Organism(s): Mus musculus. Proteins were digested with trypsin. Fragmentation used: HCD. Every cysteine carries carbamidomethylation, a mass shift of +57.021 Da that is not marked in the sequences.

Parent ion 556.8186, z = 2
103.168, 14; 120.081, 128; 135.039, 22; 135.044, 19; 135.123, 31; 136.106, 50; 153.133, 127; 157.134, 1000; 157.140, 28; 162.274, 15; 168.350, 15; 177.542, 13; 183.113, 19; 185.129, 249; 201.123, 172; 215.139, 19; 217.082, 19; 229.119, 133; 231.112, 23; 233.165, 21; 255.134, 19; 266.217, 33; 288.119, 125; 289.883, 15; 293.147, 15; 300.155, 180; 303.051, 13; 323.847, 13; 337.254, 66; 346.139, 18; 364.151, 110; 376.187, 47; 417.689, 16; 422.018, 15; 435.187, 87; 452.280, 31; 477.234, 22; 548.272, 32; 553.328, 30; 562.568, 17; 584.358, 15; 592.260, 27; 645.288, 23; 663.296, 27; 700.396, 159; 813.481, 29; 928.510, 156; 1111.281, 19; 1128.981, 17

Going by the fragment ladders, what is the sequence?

From precursor m/z 556.8186 and charge 2+, the neutral mass comes to 1111.623 Da.

y ladder from the C-terminus, baseline water + proton = 19.018:
y1 153.133: +134.115 = K(+6.02)
y2 266.217: +113.084 = L/I
y3 337.254: +71.037 = A
y4 452.280: +115.026 = D
y5 553.328: +101.048 = T
y6 700.396: +147.068 = F
y7 813.481: +113.085 = L/I
y8 928.510: +115.029 = D
Gap from the last y ion to MH+: 184.12 = maybe A + L/I; order not shown

Starting from a proton (1.007), the b series reads from the N-terminus:
b2 185.129: +184.122 = maybe A + L/I; order not shown
b3 300.155: +115.026 = D

Putting the steps together: (184.122 Da)DLFTDALK[Label:13C(6)]. This is not a full sequence. L is written for L/I.

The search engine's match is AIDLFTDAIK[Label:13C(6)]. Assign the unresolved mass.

Gap 184.122 -> AI (184.121)
Whole peptide: calculated 1111.622 Da, measured 1111.623.

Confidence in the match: 99%
Ion assignments: [(120.081, "immonium F"), (135.123, "y1-H2O"), (136.106, "y1-NH3"), (153.133, "y1"), (157.134, "a2"), (185.129, "b2"), (201.123, "ID-CO internal"), (217.082, "TD internal"), (229.119, "ID internal"), (266.217, "y2"), (288.119, "TDA internal"), (300.155, "b3"), (337.254, "y3"), (346.139, "FTD-H2O internal"), (364.151, "FTD internal"), (376.187, "DLF internal"), (435.187, "FTDA internal"), (452.280, "y4"), (477.234, "DLFT internal"), (553.328, "y5"), (700.396, "y6"), (813.481, "y7"), (928.510, "y8")]